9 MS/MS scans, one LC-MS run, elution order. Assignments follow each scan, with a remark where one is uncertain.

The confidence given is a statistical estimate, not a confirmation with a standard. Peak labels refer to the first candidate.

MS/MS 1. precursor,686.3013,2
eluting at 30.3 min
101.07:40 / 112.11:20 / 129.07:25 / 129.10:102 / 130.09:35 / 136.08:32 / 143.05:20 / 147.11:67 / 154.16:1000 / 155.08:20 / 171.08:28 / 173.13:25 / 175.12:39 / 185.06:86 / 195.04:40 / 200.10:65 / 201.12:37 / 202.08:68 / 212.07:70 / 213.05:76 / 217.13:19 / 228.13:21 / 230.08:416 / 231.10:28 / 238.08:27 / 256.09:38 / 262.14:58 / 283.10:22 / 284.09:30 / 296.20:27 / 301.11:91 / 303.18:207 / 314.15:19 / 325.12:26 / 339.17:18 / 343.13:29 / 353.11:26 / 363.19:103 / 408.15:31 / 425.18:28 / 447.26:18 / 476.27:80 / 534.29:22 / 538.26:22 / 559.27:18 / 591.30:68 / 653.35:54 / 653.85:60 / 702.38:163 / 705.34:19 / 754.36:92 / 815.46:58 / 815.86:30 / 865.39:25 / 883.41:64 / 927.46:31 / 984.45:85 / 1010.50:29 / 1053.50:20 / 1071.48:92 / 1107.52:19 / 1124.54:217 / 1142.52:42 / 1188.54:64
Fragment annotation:
  129.10 y1-H2O+
  130.09 y1-NH3+
  136.08 imm Y
  147.11 y1+
  202.08 a2+
  212.07 b2-H2O+
  213.05 b2-NH3+
  230.08 b2+
  262.14 y2+
  283.10 b3-H2O+
  284.09 b3-NH3+
  301.11 b3+
  363.19 y3+
  476.27 y4+
  591.30 y5+
  754.36 y6+
  865.39 y7-H2O+
  883.41 y7+
  984.45 y8+
  1071.48 y9+
  1142.52 y10+
ID: NN[Deamidated]ASTEYDLTDK
Conf.: likely, 65%
Other contenders: N[Deamidated]NASTEYDLTDK (unlikely, 30%)
The peaks do not settle the modification site.

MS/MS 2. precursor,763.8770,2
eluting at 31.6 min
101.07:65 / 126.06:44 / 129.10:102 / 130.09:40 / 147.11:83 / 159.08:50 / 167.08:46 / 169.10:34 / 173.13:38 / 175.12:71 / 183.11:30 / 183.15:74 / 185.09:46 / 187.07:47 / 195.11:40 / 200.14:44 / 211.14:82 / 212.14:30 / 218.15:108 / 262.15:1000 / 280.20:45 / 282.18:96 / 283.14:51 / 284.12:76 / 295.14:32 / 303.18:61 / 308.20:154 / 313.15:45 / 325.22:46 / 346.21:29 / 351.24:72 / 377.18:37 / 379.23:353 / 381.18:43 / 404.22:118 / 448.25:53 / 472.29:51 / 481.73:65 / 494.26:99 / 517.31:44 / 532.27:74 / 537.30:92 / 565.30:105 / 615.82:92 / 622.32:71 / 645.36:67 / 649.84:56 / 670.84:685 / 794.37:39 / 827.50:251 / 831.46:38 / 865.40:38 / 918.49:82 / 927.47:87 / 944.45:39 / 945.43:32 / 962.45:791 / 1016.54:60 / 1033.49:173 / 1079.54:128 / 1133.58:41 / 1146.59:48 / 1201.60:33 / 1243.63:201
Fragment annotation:
  159.08 a2+
  169.10 internal-AP
  175.12 y1+
  183.15 internal-PL-CO
  187.07 b2+
  195.11 internal-PP
  211.14 internal-PL
  262.15 y2+
  282.18 internal-PLA
  284.12 b3+
  308.20 internal-PPL
  377.18 y3+
  379.23 internal-APPL
  381.18 b4+
  481.73 y10++
  494.26 b5+
  537.30 a6+
  565.30 b6+
  622.32 y13++
  670.84 y14++
  794.37 y8+
  865.40 y9+
  944.45 y10-H2O+
  945.43 y10-NH3+
  962.45 y10+
  1033.49 y11+
  1146.59 y12+
  1243.63 y13+
ID: DAPPLAPASSGVSN[Deamidated]SR
Conf.: confident, 99%
Calculated mass: 1525.7373 Da; Matched intensity: 67%; Cleavages seen: 10 of 15

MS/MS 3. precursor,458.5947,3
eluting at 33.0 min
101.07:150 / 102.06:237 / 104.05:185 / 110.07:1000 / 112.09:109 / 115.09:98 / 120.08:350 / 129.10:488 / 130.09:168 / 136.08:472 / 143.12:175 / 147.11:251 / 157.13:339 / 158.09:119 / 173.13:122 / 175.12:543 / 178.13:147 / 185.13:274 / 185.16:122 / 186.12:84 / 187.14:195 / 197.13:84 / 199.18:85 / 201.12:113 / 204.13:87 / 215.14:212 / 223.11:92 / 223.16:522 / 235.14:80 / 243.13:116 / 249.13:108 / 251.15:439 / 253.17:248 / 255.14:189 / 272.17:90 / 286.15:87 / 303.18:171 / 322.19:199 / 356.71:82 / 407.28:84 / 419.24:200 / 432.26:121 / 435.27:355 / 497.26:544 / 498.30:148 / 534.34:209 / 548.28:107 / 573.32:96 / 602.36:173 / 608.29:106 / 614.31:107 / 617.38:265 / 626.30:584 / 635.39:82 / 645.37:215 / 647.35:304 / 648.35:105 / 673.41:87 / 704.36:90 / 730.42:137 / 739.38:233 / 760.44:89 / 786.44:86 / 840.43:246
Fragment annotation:
  101.07 imm Q
  102.06 imm E
  110.07 imm H
  112.09 imm R-NH3
  157.13 internal-IA-CO
  158.09 y1-NH3+
  173.13 internal-VT-CO
  175.12 y1+
  185.13 internal-IA
  187.14 internal-TL-CO
  197.13 internal-TL-H2O
  201.12 internal-VT
  215.14 internal-TL
  223.16 a2+
  243.13 internal-LE
  249.13 y4++
  251.15 b2+
  286.15 y2-NH3+
  303.18 y2+
  322.19 b3+
  407.28 a4+
  435.27 b4+
  497.26 y4+
  534.34 b5+
  608.29 y5-H2O+
  617.38 b6-H2O+
  626.30 y5+
  635.39 b6+
  739.38 y6+
  840.43 y7+
ID: HIALVTLEGHQR
Conf.: confident, 99%
Calculated mass: 1372.7575 Da; Matched intensity: 59%; Cleavages seen: 9 of 11

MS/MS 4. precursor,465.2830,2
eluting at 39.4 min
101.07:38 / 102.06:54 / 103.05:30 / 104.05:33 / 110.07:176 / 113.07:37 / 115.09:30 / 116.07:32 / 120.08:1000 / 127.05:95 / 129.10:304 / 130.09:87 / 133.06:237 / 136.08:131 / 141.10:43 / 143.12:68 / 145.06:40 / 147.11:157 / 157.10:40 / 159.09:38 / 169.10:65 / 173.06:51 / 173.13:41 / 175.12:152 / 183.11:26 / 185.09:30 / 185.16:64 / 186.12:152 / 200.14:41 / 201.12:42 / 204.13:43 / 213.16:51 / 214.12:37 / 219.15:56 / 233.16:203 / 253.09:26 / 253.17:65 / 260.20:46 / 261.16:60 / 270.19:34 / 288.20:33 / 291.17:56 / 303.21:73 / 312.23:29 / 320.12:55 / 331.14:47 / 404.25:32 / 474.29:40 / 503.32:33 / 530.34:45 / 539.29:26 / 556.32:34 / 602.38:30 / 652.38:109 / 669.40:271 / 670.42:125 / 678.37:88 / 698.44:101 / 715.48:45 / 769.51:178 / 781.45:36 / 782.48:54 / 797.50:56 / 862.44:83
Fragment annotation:
  120.08 imm F
  133.06 y1+
  214.12 y2-H2O+
  233.16 a2+
  261.16 b2+
  530.34 b4+
  539.29 y5-NH3+
  556.32 y5+
  652.38 y6-NH3+
  669.40 y6+
  698.44 b6+
  769.51 a7+
  782.48 y7+
  797.50 b7+
ID: FLIRPAVN
Conf.: confident, 99%
Calculated mass: 928.5494 Da; Matched intensity: 43%; Cleavages seen: 6 of 7

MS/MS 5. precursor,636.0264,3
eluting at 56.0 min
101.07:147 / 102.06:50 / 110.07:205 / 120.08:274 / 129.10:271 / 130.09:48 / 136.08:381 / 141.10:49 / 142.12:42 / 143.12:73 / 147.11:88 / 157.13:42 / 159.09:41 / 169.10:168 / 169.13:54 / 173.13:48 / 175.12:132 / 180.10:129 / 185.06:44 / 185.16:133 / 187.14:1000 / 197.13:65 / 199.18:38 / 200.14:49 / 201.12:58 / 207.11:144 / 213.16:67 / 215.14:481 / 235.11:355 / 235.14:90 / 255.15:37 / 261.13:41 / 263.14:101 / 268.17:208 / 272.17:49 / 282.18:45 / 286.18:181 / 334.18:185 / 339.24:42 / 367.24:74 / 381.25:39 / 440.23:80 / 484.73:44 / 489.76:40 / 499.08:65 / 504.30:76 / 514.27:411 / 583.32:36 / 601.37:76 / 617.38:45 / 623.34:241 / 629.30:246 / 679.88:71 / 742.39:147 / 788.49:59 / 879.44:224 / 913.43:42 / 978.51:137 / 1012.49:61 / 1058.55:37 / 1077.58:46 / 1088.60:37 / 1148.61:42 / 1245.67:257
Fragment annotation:
  101.07 imm Q
  110.07 imm H
  136.08 imm Y
  141.10 internal-PA-CO
  169.10 internal-PA
  175.12 y1+
  185.16 internal-VL-CO
  187.14 a2+
  197.13 b2-H2O+
  207.11 internal-AY-CO
  213.16 internal-VL
  215.14 b2+
  235.11 internal-AY
  235.14 internal-YV-CO
  255.15 y2-NH3+
  263.14 internal-YV
  268.17 b3-H2O+
  272.17 y2+
  282.18 internal-LPA
  286.18 b3+
  334.18 internal-AYV
  367.24 internal-PAVV
  381.25 internal-VLPA
  440.23 y7++
  489.76 y8++
  504.30 internal-PAVVH
  514.27 y4+
  617.38 internal-PAVVHI
  623.34 y11++
  629.30 y5+
  679.88 y12++
  742.39 y6+
  879.44 y7+
  978.51 y8+
  1077.58 y9+
  1148.61 y10+
  1245.67 y11+
ID: TLAYVLPAVVHIN[Deamidated]NQPR
Conf.: confident, 98%
Calculated mass: 1905.0472 Da; Matched intensity: 77%; Cleavages seen: 13 of 16

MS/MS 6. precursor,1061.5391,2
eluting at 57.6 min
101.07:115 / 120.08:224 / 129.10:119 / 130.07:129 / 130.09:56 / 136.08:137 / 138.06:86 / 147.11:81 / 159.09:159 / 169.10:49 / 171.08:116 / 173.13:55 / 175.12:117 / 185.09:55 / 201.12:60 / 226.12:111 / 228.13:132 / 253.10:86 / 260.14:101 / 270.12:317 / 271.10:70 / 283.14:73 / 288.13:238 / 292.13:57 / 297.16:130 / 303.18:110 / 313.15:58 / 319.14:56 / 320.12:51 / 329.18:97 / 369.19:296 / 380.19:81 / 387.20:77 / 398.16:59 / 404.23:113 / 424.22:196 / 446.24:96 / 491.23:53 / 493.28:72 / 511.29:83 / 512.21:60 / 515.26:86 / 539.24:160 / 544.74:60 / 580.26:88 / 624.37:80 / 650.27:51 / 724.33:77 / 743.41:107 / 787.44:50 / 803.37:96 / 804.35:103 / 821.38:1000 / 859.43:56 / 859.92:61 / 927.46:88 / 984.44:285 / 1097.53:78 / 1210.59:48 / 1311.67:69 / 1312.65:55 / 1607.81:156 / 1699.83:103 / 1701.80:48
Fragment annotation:
  101.07 imm Q
  129.10 y1-H2O+
  130.09 y1-NH3+
  136.08 imm Y
  147.11 y1+
  159.09 imm W
  169.10 internal-PA
  173.13 internal-TV-CO
  201.12 internal-TV
  226.12 internal-QP
  228.13 internal-VQ
  260.14 a2+
  270.12 b2-H2O+
  283.14 internal-PGQ
  288.13 b2+
  297.16 internal-QPA
  329.18 internal-TVQ
  369.19 b3-H2O+
  387.20 b3+
  424.22 y3+
  511.29 internal-PAGATL
  512.21 internal-PGQN[Deamidated]N
  515.26 b4+
  539.24 y4+
  650.27 y5-NH3+
  724.33 y6+
  804.35 y7-NH3+
  821.38 y7+
  859.43 y16-H2O++
  859.92 y16-NH3++
  984.44 y8+
  1097.53 y9+
  1311.67 y11+
  1607.81 y15+
ID: WTVQPAGATLLYPGQN[Deamidated]NYK
Conf.: probable, 90%
Other contenders: WTVQPAGATLLYPGQ[Deamidated]NNYK (unlikely, 5%)
The peaks do not settle the modification site.
Calculated mass: 2121.0531 Da; Matched intensity: 66%; Cleavages seen: 11 of 18

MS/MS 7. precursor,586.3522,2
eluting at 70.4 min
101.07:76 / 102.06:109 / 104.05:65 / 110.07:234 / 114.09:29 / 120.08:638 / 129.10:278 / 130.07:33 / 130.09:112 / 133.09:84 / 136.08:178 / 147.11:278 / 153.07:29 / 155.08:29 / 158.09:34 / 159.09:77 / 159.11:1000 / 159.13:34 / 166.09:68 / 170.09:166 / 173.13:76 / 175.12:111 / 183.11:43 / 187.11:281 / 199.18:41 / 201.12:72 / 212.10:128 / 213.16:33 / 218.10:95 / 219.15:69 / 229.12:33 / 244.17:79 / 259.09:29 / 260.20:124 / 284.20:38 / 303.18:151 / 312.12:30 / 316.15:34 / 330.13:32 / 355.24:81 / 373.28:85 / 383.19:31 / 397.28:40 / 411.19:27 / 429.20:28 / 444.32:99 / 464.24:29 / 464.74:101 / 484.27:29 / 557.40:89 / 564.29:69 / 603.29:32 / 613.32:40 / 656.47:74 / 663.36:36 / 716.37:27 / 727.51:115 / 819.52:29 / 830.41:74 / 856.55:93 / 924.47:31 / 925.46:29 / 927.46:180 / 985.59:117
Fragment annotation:
  102.06 imm E
  129.10 y1-H2O+
  130.09 y1-NH3+
  147.11 y1+
  159.11 a2+
  187.11 b2+
  260.20 y2+
  284.20 internal-AVL
  312.12 internal-EEA-H2O
  316.15 b3+
  330.13 internal-EEA
  355.24 internal-AVLA
  373.28 y3+
  397.28 internal-VLAL
  429.20 internal-VEEA
  444.32 y4+
  557.40 y5+
  656.47 y6+
  727.51 y7+
  856.55 y8+
  985.59 y9+
ID: SVEEAVLALIK
Conf.: confident, 99%
Calculated mass: 1170.6860 Da; Matched intensity: 47%; Cleavages seen: 9 of 10

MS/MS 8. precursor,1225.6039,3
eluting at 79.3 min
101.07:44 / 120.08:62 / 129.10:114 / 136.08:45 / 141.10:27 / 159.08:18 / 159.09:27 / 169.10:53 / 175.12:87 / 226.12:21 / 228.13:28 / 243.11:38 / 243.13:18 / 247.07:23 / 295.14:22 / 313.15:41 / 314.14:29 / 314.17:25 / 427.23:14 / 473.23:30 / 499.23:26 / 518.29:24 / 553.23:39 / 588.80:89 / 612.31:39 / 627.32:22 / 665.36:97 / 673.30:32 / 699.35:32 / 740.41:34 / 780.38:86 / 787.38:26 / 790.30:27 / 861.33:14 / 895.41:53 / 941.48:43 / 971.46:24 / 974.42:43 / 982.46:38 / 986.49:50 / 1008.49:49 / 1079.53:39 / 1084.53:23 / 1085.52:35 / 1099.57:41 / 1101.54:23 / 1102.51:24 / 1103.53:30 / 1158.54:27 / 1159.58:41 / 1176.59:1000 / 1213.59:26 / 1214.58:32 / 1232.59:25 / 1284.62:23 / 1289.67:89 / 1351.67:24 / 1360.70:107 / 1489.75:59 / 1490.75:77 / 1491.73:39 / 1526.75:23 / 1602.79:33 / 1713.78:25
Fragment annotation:
  101.07 imm Q
  120.08 imm F
  141.10 internal-PA-CO
  159.09 imm W
  169.10 internal-PA
  175.12 y1+
  243.11 internal-NQ
  243.13 internal-LE
  247.07 b2+
  295.14 internal-PSQ-H2O
  313.15 internal-PSQ
  314.14 internal-NQA
  314.17 internal-LEA
  427.23 internal-NQAL
  499.23 internal-PSQW
  518.29 y4+
  588.80 y10++
  612.31 internal-PSQWL
  665.36 y5+
  780.38 y6+
  790.30 b7+
  861.33 b8+
  895.41 y7+
  974.42 b9+
  1008.49 y8+
  1079.53 y9+
  1084.53 b20-H2O++
  1102.51 b10+
  1159.58 y10-NH3+
  1176.59 y10+
  1289.67 y11+
  1360.70 y12+
  1489.75 y13+
  1490.75 y13+ isotope
ID: MDN[Deamidated]SVNQALKPSQWLSGSQLEAIPALDDFTIER
Conf.: possible, 45%
Other contenders: MDNSVN[Deamidated]QALKPSQWLSGSQLEAIPALDDFTIER (possible, 45%); MDNSVNQ[Deamidated]ALKPSQWLSGSQLEAIPALDDFTIER (unlikely, 5%)
The peaks do not settle the modification site.

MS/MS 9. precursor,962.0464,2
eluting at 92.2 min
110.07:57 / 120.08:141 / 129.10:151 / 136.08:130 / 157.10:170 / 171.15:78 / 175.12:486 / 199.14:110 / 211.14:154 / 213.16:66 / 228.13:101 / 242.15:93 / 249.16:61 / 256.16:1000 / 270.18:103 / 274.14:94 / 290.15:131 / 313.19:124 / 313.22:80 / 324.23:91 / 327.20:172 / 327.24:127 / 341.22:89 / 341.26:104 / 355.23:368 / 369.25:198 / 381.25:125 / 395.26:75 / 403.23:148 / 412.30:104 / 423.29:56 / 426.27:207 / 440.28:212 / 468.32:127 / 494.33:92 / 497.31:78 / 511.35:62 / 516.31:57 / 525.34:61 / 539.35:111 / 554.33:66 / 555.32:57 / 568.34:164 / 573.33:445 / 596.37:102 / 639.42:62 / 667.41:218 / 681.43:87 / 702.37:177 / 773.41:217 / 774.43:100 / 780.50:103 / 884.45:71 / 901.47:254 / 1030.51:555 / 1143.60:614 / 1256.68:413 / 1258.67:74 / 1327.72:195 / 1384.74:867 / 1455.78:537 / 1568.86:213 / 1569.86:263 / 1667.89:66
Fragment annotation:
  129.10 a2+
  157.10 b2+
  171.15 internal-VV-CO
  175.12 y1+
  199.14 internal-VV
  213.16 internal-VL
  242.15 internal-LAG
  256.16 b3+
  290.15 y2+
  313.19 internal-LAGA
  327.24 a4+
  341.22 internal-VLAG
  355.23 b4+
  403.23 y3+
  468.32 b5+
  511.35 a6+
  516.31 y4+
  539.35 b6+
  555.32 y5-H2O+
  573.33 y5+
  596.37 b7+
  639.42 a8+
  667.41 b8+
  702.37 y6+
  773.41 y7+
  780.50 b9+
  884.45 y8-NH3+
  901.47 y8+
  1030.51 y9+
  1143.60 y10+
  1256.68 y11+
  1327.72 y12+
  1384.74 y13+
  1455.78 y14+
  1568.86 y15+
  1569.86 y15+ isotope
ID: GVVVLAGALLEQAEGLIDR
Conf.: confident, 99%
Calculated mass: 1922.0837 Da; Matched intensity: 74%; Cleavages seen: 17 of 18

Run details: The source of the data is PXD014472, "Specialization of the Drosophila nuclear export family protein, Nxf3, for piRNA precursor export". Sampled organism(s): Drosophila melanogaster. Ovaries from about 100 w1118 flies lysed in RIPA buffer, Nxf3 immunoprecipitated with an antibody on protein A/G magnetic beads, trypsin-digested on beads, analysed on a Q Exactive HF and searched with SequestHT in Proteome Discoverer 2.2. Sample details: strain: w1118; material: ovary; genotype: wild type (control); time: 3-5 days old; treatment: Nxf3 immunoprecipitation; extract: anti-Nxf3 immunoprecipitate, on-bead trypsin digest. Digest: trypsin. Run on Q Exactive HF, fragmented with HCD.